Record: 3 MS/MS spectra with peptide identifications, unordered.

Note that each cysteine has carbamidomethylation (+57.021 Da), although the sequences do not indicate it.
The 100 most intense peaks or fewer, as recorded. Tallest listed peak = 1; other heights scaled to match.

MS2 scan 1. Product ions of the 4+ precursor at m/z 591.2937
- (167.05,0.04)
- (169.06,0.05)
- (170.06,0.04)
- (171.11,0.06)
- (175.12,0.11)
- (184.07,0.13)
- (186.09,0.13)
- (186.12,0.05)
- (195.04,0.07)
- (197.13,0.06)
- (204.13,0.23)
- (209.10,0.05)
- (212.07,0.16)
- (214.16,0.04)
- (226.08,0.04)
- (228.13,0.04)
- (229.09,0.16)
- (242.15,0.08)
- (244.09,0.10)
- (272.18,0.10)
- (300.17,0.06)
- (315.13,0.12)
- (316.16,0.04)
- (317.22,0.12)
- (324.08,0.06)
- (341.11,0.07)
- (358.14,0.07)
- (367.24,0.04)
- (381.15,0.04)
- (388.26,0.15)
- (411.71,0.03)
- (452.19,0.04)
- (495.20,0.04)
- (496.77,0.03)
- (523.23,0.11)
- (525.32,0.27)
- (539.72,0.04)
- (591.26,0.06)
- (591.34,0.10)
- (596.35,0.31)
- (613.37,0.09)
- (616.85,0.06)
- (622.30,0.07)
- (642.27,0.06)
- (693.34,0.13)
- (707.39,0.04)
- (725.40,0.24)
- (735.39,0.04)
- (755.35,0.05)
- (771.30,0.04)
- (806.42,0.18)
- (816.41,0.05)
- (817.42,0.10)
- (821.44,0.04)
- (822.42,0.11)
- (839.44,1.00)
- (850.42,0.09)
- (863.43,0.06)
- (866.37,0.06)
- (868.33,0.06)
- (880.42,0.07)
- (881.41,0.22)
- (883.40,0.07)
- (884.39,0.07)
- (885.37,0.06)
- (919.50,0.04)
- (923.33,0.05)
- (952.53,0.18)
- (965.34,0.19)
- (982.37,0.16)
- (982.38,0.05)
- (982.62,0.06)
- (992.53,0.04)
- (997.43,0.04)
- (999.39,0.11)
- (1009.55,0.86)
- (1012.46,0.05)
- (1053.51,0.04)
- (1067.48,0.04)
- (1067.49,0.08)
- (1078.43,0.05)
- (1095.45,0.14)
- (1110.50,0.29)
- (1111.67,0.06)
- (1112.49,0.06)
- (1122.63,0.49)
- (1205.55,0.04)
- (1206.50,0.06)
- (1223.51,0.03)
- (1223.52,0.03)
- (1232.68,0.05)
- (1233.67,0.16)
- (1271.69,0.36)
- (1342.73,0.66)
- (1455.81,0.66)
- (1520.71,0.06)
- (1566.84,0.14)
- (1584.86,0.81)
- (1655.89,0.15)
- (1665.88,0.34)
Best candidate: NNEFNHENLQLGINEAHALGK - 0.99
Calculated monoisotopic mass: 2361.1462 Da
Error: -0.2 ppm
Intensity explained: 46%
Order taken from the database: F4-N8, G20-K21
Ion assignments:
LG internal	171.11
y2-H2O+	186.12
y2+	204.13
AH internal	209.10
b2-NH3+	212.07
LQ-CO internal	214.16
NE-H2O internal	226.08
NL internal	228.13
b2+	229.09
LQ internal	242.15
NE internal	244.09
NEA internal	315.13
y3+	317.22
b3-NH3+	341.11
b3+	358.14
NHE internal	381.15
y4+	388.26
y8-NH3++	411.71
NEAH internal	452.19
y10-NH3++	496.77
y5+	525.32
y6+	596.35
y12-H2O++	616.85
y7-H2O+	707.39
y7+	725.40
y8-H2O+	821.44
y8-NH3+	822.42
y8+	839.44
b7-NH3+	868.33
y9+	952.53
b8-NH3+	982.37
y10-NH3+	992.53
b8+	999.39
y10+	1009.55
b9-NH3+	1095.45
b9+	1112.49
y11+	1122.63
b10-NH3+	1223.51
y12-H2O+	1232.68
y12-NH3+	1233.67

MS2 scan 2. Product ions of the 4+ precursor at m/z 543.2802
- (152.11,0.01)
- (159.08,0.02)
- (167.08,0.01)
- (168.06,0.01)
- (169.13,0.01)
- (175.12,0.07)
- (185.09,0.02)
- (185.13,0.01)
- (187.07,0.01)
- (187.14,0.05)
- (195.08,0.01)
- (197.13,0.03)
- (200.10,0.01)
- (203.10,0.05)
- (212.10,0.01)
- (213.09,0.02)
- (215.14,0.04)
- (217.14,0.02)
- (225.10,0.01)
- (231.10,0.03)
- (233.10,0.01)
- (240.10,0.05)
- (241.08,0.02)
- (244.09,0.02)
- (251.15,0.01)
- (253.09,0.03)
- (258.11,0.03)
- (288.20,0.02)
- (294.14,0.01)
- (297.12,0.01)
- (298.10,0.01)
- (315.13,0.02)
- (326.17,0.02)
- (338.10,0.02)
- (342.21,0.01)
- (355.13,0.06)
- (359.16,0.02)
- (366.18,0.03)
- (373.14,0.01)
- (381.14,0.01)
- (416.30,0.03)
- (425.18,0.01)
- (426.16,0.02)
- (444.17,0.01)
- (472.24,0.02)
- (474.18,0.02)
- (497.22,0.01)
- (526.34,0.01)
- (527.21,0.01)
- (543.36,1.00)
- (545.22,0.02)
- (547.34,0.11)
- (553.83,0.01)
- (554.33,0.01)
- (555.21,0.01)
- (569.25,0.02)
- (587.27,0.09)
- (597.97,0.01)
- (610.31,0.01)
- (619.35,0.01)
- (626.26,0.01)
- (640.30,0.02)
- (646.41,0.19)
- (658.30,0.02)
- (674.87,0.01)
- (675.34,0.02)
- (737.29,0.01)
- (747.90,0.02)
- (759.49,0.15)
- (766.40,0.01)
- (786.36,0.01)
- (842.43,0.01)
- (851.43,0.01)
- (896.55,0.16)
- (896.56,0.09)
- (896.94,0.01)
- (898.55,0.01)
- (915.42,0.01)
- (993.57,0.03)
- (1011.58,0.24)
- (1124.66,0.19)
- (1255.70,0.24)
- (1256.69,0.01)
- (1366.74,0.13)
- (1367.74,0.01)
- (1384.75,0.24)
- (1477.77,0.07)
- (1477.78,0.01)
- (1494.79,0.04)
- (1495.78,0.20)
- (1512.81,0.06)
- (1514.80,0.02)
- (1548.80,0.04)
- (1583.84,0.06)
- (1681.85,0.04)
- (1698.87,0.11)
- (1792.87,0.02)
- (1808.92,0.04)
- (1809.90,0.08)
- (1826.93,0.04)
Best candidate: ITEQDAQEMIDHLVMKLR - 0.99
Calculated monoisotopic mass: 2169.0922 Da
Error: -0.2 ppm
Intensity explained: 67%
Order taken from the database: I1-T2
Ion assignments:
DA-CO internal	159.08
y1+	175.12
DA internal	187.07
a2+	187.14
b2-H2O+	197.13
AQ internal	200.10
TE-CO internal	203.10
TE-H2O internal	213.09
b2+	215.14
DH-CO internal	225.10
TE internal	231.10
EQ-H2O internal	240.10
QD internal	244.09
HL internal	251.15
DH internal	253.09
EQ internal	258.11
y2+	288.20
QDA internal	315.13
b3-H2O+	326.17
EQD-H2O internal	355.13
TEQ internal	359.16
IDH internal	366.18
EQD internal	373.14
y3+	416.30
EQDA internal	444.17
b4+	472.24
TEQD internal	474.18
MIDH internal	497.22
y4+	547.34
y9-H2O++	553.83
b5-H2O+	569.25
b5+	587.27
y10-H2O++	619.35
b6-H2O+	640.30
y5+	646.41
y12-H2O++	747.90
y6+	759.49
b7+	786.36
y7+	896.55
b8+	915.42
y8-H2O+	993.57
y8+	1011.58
y9+	1124.66
y10+	1255.70
y11-H2O+	1366.74
y11-H2O+ isotope	1367.74
y11+	1384.75
y12-H2O+	1494.79
y12-NH3+	1495.78
y12+	1512.81
y13+	1583.84
y14-NH3+	1681.85
y14+	1698.87
y15-H2O+	1808.92
y15-NH3+	1809.90
y15+	1826.93

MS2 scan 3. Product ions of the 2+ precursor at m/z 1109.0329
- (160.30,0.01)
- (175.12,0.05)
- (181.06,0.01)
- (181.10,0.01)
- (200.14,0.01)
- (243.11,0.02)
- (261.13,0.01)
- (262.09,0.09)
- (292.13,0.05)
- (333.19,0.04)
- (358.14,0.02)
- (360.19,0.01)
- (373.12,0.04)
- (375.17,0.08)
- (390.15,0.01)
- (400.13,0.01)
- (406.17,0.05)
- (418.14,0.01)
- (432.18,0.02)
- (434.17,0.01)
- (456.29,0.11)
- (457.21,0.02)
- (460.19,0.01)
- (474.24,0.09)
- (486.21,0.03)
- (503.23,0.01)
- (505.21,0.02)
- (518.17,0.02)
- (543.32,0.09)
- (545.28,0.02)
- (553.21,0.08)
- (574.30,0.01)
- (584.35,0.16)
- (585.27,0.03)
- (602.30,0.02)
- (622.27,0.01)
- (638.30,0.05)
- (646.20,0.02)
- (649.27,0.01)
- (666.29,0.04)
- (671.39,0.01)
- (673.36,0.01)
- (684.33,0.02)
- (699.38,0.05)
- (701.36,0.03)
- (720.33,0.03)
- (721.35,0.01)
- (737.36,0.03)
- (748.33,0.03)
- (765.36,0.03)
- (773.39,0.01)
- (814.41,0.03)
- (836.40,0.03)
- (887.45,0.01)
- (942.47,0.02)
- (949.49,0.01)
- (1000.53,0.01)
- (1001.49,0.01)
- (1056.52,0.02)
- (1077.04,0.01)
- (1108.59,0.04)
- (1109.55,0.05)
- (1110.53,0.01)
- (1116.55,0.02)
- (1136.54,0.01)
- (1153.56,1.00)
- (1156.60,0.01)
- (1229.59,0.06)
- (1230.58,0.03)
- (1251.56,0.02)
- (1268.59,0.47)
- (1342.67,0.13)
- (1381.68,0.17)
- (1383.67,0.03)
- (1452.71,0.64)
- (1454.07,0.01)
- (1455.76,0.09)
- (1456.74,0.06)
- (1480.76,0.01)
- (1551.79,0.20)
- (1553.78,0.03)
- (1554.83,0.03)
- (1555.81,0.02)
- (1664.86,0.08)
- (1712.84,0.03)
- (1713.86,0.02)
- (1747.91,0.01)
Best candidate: YQNM[+15.9949]LVAIDPNQDDQPALR - 0.99
Calculated monoisotopic mass: 2216.0532 Da
Error: -0.9 ppm
Intensity explained: 75%
Order taken from the database: Y1-Q2, P10-N11, P16-L18
Ion assignments:
y1+	175.12
QN internal	243.11
M[+15.9949]L internal	261.13
NM[+15.9949] internal	262.09
b2+	292.13
NQD internal	358.14
NM[+15.9949]L internal	375.17
QNM[+15.9949] internal	390.15
b3+	406.17
y4+	456.29
NM[+15.9949]LV internal	474.24
QNM[+15.9949]L internal	503.23
b4+	553.21
y5+	584.35
b5-CH4SO+	602.30
a5+	638.30
b5-NH3+	649.27
b5+	666.29
y6+	699.38
b6-CH4SO+	701.36
b6-NH3+	748.33
b6+	765.36
y7+	814.41
b7+	836.40
y8+	942.47
b8+	949.49
p-CH4SO++	1077.04
y10-NH3+	1136.54
y10+	1153.56
y11-NH3+	1251.56
y11+	1268.59
y12+	1381.68
y13+	1452.71
y14+	1551.79
y15+	1664.86
y16-CH4SO+	1747.91

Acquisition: Species of origin: Enterobacter cloacae. The peptides come from proteins digested with trypsin. The measurements were made on Q Exactive Plus. Fragment m/z values are singly charged equivalents where a charge could be assigned, and as recorded otherwise.